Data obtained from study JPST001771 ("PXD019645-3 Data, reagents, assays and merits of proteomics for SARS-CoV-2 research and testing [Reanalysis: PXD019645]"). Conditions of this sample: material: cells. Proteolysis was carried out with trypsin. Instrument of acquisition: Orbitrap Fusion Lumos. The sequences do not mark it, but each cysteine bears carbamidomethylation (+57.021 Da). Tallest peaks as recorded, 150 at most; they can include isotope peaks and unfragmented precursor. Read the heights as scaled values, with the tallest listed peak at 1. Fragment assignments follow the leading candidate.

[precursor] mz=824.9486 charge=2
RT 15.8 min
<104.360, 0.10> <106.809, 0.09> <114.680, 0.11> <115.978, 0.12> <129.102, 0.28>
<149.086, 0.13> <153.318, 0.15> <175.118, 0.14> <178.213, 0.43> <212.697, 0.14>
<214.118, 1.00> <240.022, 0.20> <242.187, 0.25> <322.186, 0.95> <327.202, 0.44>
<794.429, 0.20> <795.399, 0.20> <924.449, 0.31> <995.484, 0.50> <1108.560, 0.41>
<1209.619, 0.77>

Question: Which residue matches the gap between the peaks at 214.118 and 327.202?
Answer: That is a gap of 113.084, so it matches leucine or isoleucine (L/I) (residue mass 113.084).

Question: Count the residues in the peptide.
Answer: Peptide length = 15 residues.

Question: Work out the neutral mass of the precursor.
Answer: Take the m/z, subtract 1.00728, multiply what remains by 2, and you get 1647.883 Da.

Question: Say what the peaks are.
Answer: 175.118 y1 +R, 322.186 y2 +F, 795.399 y7, 924.449 y8 +E, 995.484 y9 +A, 1108.560 y10 +L, 1209.619 y11 +T, 214.118 b2 +VN, 327.202 b3 +I

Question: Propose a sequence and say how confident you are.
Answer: VNIITLAETGSLDFR [very strong]

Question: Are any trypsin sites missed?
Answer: It has none.

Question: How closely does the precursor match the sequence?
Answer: m/z (calc) = 824.9489; error = -0.3 ppm.

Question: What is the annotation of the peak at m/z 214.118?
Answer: m/z 214.118 is b2: the first 2 residues (VN), charge 1+.